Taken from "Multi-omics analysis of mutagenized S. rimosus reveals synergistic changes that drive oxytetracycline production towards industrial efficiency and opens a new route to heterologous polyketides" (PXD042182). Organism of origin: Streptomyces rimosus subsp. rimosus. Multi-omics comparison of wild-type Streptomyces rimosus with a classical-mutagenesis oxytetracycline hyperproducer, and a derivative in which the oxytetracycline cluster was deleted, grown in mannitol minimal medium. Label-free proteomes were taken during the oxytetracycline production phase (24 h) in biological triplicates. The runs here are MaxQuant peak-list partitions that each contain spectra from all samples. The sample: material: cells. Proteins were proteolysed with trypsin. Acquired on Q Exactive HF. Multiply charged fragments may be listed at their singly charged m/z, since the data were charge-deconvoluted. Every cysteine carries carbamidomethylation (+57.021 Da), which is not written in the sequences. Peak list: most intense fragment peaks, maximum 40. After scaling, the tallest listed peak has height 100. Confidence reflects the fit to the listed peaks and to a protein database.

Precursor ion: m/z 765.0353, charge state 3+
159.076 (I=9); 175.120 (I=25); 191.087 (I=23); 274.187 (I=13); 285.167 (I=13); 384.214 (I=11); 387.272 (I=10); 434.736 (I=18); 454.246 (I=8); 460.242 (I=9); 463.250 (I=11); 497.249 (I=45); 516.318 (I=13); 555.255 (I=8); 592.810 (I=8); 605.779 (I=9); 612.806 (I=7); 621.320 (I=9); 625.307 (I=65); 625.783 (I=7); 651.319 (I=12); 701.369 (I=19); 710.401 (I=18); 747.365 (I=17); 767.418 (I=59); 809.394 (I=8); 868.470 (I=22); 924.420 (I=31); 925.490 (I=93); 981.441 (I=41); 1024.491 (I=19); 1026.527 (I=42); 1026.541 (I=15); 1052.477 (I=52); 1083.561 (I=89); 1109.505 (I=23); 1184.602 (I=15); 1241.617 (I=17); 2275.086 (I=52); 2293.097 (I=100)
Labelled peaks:
ion	m/z
y1 +R	175.12
y2 +V	274.19
y3 +I	387.27
y4 +E	516.32
y6 +GH	710.40
y7 +G	767.42
y7^2	384.21
y8 +T	868.47
y8^2	434.74
y9 +G	925.49
y9^2	463.25
y10 +T	1026.53
y11 +G	1083.56
y12 +T	1184.60
y12^2	592.81
y13 +G	1241.62
y13^2	621.32
b3 +AGR	285.17
b5 +PD	497.25
b6 +Q	625.31
b8 +PS	809.39
b9 +D	924.42
b10 +G	981.44
b11 +A	1052.48
b12 +G	1109.51
b12^2	555.26
b13^2 +T	605.78
y9-H2O^2	454.25
y13-NH3^2	612.81
b14-NH3^2	625.78
a11	1024.49
parent	2293.10
internal-GT	159.08
Peptide candidates:
  AGRPDQPSDGAGTGTGTGGHEIVR (99%)
Elemental formula: C92H149N33O36 | Calculated mass: 2292.0843 Da | Precursor mass error: -0.1 ppm | Share of listed intensity explained: 86% | Bonds covered: 18 of 23 | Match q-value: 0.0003 | Protein match: Epimerase family protein (SRIMR7_30045, A0ABY3Z7W8) | Order taken from the database: A1-R3, P4-D5, P7-S8, G19-H20